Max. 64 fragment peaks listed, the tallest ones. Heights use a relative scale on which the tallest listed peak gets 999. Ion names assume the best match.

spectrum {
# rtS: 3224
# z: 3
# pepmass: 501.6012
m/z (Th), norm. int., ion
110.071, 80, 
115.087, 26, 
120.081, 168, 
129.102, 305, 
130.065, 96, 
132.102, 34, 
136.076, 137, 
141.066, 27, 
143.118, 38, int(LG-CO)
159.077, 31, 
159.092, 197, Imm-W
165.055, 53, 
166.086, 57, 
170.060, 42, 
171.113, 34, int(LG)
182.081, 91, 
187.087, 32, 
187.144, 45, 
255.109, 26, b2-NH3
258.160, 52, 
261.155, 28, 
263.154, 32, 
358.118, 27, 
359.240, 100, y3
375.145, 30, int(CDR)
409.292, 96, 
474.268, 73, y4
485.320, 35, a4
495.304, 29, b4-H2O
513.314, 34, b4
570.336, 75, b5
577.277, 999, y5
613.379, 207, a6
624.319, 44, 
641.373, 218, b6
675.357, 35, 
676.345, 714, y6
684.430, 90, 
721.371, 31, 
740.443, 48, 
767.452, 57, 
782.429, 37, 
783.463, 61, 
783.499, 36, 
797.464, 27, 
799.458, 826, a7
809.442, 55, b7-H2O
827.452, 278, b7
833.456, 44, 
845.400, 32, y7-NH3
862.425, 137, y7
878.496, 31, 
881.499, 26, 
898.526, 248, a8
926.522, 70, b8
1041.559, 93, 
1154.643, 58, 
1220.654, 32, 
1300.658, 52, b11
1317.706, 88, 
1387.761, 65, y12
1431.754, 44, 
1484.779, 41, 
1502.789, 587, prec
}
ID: DRKLGAWVCDRLA [99%]
Mods: none
Chemical formula: C65H107N21O18S
Theoretical neutral mass: 1501.7824 Da
Precursor mass error: -0.4 ppm
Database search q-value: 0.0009
Protein match: Low affinity immunoglobulin epsilon Fc receptor (FCER2, P06734)
Position in protein: 274-286
Order not shown by the fragments: R2-L4, L12-A13

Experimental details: The study's record names Homo sapiens and Human immunodeficiency virus 1. Recorded for this sample: strain: CD4.221-C*12:02; material: B lymphoblastoid cells; treatment: HIV-1 NL4-3 PolV472A infection; genotype: virus Pol V472A mutant; time: 3 days post infection; extract: HLA class I peptides (W6/32 immunoprecipitation); fraction: even fraction pool. No digest: the peptides were measured without adding a protease. These spectra were measured on Q Exactive HF.